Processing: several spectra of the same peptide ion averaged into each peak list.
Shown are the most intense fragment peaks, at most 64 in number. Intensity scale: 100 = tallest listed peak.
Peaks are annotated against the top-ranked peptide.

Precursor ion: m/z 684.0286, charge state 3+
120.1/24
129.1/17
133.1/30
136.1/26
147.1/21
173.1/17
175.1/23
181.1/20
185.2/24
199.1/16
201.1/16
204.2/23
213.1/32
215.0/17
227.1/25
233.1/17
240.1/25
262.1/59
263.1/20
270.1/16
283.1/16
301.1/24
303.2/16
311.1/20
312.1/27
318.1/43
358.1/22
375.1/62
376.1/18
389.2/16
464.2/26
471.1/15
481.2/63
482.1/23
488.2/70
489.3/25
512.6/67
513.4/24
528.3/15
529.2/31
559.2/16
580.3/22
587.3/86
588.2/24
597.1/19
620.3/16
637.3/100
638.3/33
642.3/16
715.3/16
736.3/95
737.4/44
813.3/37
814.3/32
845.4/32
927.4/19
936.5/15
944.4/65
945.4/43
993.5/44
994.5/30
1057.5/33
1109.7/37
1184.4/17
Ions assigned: 147.1: y1, 204.2: y2, 318.1: y3, 481.2: y4, 580.3: y5, 637.3: y6, 736.3: y7, 936.5: y9, 993.5: y10, 262.1: b2, 375.1: b3, 488.2: b4, 587.3: b5, 813.3: b7, 944.4: b8, 1057.5: b9, 529.2: b9(2+), 129.1: y1-H2O, 301.1: y3-NH3, 358.1: b3-NH3, 471.1: b4-NH3, 927.4: b8-NH3, 136.1: imm. Y, 376.1: b3 13C, 482.1: y4 13C, 489.3: b4 13C, 588.2: b5 13C, 638.3: y6 13C, 737.4: y7 13C, 945.4: b8 13C, 994.5: y10 13C
Interpretation: NM[Oxidation]IIVPEMIGSIVGVYNGK (secure, 99%)
Mods: oxidation on M2; Chemical formula: C91H152N22O27S2; Monoisotopic mass: 2049.0639 Da; Explained intensity: 62%; Bond coverage: 15 of 18; Stretches of unproven order: N1-M2, P6-E7, S11-I12

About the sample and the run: Organism: Zea mays. The experiment used HCD for fragmentation. The fragment scans are low resolution (about ±0.5 m/z).